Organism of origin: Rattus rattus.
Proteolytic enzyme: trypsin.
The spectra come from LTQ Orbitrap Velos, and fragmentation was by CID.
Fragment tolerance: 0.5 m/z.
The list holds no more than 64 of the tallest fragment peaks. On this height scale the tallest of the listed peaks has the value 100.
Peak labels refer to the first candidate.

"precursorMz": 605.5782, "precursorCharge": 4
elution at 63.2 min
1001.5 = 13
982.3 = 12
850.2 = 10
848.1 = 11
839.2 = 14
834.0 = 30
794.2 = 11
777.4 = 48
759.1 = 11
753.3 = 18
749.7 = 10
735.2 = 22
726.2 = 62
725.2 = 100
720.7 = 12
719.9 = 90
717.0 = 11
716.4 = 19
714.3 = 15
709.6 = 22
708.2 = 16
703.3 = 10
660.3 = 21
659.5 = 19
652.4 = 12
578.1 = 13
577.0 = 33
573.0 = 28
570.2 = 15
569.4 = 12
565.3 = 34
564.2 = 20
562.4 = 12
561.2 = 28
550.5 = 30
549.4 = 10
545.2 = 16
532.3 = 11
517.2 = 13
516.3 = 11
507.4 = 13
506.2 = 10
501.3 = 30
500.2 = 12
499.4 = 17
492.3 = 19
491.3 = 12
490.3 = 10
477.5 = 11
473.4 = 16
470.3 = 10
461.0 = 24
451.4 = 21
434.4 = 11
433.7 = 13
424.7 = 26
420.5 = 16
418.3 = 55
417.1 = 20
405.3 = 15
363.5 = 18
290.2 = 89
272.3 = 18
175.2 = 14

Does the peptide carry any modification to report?
Yes. To be listed: an iTRAQ 8-plex tag on the N-terminus and oxidation on M10.

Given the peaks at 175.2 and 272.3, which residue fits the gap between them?
Subtraction gives 97.1, which matches the residue mass of proline (P) (97.1).

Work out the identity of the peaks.
175.2 is y(1) +R, 272.3 is y(2) +P, 499.4 is y(4) +NL, 725.2 is y(6) +PE, 550.5 is y(9)^2 +M(+15.99)LN, 719.9 is y(12)^2 +PEL, 777.4 is y(13)^2 +D, 834.0 is y(14)^2 +L, 1001.5 is y(17)^2 +FST, 418.3 is b(1) +(+304.21)-L, 565.3 is b(2) +F, 652.4 is b(3) +S, 848.1 is b(12)^2, 839.2 is y(7) or b(12)-H2O^2

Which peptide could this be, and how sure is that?
(+304.21)-LFSTLDPELM(+15.99)LNPENLPR
Est. probability: 0.99
Also possible: none found

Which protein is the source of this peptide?
Golgin A3 (Golga3, D3ZLD5, Rattus norvegicus), residues 183 to 200.

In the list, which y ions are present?
y1, y2, y4, y6, y9, y12, y13, y14 and y17.

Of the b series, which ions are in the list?
b1, b2, b3 and b12.

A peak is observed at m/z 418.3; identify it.
m/z 418.3 = b(1); the first residue (L), charge 1+.